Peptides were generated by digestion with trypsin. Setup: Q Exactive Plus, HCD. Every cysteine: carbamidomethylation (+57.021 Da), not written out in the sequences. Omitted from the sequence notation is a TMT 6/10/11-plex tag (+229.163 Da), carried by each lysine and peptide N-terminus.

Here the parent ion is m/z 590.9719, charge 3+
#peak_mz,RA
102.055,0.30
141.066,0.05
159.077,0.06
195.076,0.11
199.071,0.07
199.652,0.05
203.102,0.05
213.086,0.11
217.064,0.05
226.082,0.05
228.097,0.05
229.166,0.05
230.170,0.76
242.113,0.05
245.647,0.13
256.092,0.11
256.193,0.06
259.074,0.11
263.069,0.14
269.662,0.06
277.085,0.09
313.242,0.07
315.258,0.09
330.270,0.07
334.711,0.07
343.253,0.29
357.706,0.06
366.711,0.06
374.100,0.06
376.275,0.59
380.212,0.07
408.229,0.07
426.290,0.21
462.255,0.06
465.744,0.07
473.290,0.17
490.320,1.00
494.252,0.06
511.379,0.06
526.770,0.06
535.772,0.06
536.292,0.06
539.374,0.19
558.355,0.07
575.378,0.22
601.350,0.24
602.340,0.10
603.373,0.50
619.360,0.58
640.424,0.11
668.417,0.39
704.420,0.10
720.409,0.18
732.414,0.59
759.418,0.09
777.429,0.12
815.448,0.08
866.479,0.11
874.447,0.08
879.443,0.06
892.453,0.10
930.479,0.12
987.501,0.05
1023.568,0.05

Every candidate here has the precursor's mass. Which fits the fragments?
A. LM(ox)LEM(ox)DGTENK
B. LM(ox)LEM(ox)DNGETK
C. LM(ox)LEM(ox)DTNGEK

(A)

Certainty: 0.99
Labelled peaks:
Imm-E: 102.055
internal GT-H2O: 141.066
internal GT: 159.077
intact tag: 230.170
internal EM(ox)-H2O: 259.074
internal M(ox)D: 263.069
internal EM(ox): 277.085
a1+: 315.258
b1+: 343.253
y1+: 376.275
y5-H2O++: 380.212
b2-CH4SO+: 426.290
y2-NH3+: 473.290
y2+: 490.320
b3-CH4SO+: 539.374
a3+: 575.378
y3-H2O+: 601.350
y3-NH3+: 602.340
b3+: 603.373
y3+: 619.360
b4-CH4SO+: 668.417
a4+: 704.420
y4+: 720.409
b4+: 732.414
y5-H2O+: 759.418
y5+: 777.429
b5-CH4SO+: 815.448
y6-H2O+: 874.447
b5+: 879.443
y6+: 892.453
b6-CH4SO+: 930.479
b7-CH4SO+: 987.501